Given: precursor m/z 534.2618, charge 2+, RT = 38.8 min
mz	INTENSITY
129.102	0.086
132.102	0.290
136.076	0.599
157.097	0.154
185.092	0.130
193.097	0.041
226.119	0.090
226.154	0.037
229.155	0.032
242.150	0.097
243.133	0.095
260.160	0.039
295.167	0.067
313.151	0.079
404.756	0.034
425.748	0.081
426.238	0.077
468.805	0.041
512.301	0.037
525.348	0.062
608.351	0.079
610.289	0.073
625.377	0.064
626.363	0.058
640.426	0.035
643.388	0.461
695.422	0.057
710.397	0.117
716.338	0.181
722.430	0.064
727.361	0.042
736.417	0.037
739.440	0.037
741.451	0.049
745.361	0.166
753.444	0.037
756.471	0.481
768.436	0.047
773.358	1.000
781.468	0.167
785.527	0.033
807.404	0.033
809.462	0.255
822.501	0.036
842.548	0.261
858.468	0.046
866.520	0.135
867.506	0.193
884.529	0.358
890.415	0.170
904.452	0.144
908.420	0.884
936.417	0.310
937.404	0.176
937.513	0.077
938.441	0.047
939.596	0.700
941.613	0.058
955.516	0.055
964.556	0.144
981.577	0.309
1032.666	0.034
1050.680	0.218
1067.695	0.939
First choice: YPRSPDGYL
Match confidence: firm
Elemental formula: C49H70N12O15; Precursor mass error: +0.6 ppm; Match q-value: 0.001; Protein match: Alpha-1,3-mannosyl-glycoprotein 4-beta-N-acetylglucosaminyltransferase B (MGAT4B, Q9UQ53); Neutral mass: 1066.509 Da; Order taken from the database: R3-D6
Assigned peaks: 132.102 = y1+ | 295.167 = y2+ | 807.404 = y7+ | 904.452 = y8+ | 716.338 = b6+ | 773.358 = b7+ | 936.417 = b8+ | 745.361 = a7+ | 136.076 = Y immonium
Looks chimeric with: SPQLGRAVQL, 2+, precursor 534.81. Ions: 185.092 = b2+ | 260.160 = y2+ | 313.151 = b3+ | 426.238 = b4+ | 643.388 = y6+ | 710.397 = b7+ | 756.471 = y7+ | 809.462 = b8+ | 884.529 = y8+

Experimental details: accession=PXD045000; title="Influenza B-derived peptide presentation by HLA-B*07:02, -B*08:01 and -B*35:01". The origin of the sample is Homo sapiens. Sample conditions: strain: C1R.B*07:02; material: B-lymphoblastoid cells; genotype: transfected with HLA-B*07:02; treatment: uninfected; extract: HLA class I peptides immunopurified with W6/32 antibody; fraction: pool 6. The peptides under study were measured in the absence of a protease digestion step. The instrument in this experiment was Q Exactive.